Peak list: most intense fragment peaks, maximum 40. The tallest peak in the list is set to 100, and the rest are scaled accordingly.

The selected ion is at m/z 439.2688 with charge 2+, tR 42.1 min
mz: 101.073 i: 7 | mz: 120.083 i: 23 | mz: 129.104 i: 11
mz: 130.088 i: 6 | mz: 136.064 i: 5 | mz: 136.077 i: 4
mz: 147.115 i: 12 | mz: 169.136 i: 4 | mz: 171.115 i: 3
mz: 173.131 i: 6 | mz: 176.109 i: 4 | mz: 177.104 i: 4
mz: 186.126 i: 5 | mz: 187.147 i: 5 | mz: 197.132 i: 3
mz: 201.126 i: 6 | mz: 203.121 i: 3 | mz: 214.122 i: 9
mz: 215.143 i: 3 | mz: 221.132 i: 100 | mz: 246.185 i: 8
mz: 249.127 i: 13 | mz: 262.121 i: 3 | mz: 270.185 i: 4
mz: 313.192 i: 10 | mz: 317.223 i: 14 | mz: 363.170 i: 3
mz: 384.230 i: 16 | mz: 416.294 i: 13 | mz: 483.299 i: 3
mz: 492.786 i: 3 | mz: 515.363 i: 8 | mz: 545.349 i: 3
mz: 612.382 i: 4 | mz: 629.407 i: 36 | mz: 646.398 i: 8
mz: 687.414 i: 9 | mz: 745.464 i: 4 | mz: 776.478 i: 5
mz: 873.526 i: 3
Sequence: TFNVVAVK, probability 99%
Mods: none
Formula: C41H68N10O11
Error: +18.4 ppm
Share of listed intensity explained: 78%
Backbone bonds with an ion: 7 of 7
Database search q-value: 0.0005
Measured neutral mass: 876.523 Da
Specificity: one end was not made by the enzyme
Residues whose order the peaks leave open: none
Fragment annotation: imm(F) at 120.083, y1-H2O at 129.104, y1-NH3 at 130.088, y1 at 147.115, int VA at 171.115, int NV-CO at 186.126, int NV at 214.122, a2 at 221.132, y2 at 246.185, b2 at 249.127, int FN at 262.121, int VVA at 270.185, int NVV at 313.192, y3 at 317.223, b3 at 363.170, int NVVA at 384.230, y4 at 416.294, y5 at 515.363, y6-NH3 at 612.382, y6 at 629.407, y7 at 776.478

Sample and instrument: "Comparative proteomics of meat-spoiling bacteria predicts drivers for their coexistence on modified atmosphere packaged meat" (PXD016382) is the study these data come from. Experimental condition: material: bacterial cells; medium: meat simulation medium; time: exponential growth phase. Digest: trypsin. Note that the data were acquired on Q Exactive HF-X with HCD fragmentation.